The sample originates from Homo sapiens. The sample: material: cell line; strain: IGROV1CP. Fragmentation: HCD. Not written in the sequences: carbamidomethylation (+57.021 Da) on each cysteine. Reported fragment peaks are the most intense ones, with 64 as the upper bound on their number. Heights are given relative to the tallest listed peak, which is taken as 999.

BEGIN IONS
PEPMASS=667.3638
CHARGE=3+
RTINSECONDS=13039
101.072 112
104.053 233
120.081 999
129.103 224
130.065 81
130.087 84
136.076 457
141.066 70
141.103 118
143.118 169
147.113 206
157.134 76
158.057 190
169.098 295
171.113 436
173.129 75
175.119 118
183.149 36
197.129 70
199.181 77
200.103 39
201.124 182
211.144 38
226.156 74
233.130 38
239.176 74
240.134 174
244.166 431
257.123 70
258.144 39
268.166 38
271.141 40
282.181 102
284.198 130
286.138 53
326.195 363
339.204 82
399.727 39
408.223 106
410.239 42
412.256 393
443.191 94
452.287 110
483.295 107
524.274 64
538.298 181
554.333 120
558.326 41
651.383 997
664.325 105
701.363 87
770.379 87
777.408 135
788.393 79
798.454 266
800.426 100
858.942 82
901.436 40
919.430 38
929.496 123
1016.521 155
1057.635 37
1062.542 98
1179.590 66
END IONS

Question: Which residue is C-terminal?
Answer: K (lysine).

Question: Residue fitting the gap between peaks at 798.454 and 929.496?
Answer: The gap amounts to 131.042; the matching residue is methionine (M) at residue mass 131.040.

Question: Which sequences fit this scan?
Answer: VAIPAIGAQYSMFPAAPAPK (very strong, 99%)

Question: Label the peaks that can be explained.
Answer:
101.072	immonium Q
104.053	immonium M
120.081	immonium F
129.103	y1-H2O
130.087	y1-NH3
136.076	immonium Y
141.103	int. PA-CO
143.118	a2
147.113	y1
169.098	int. PA
171.113	b2
183.149	int. IP-CO
200.103	int. AQ
211.144	int. IP
226.156	y2-H2O
240.134	int. PAA
244.166	y2
257.123	int. GAQ
282.181	int. AIP
284.198	b3
326.195	y7 2+
339.204	int. PAIG
399.727	y8 2+
408.223	int. PAAPA
410.239	int. PAIGA
412.256	y4
452.287	b5
483.295	y5
538.298	int. PAIGAQ
554.333	y6
651.383	y7
798.454	y8
858.942	y17 2+
929.496	y9
1016.521	y10
1179.590	y11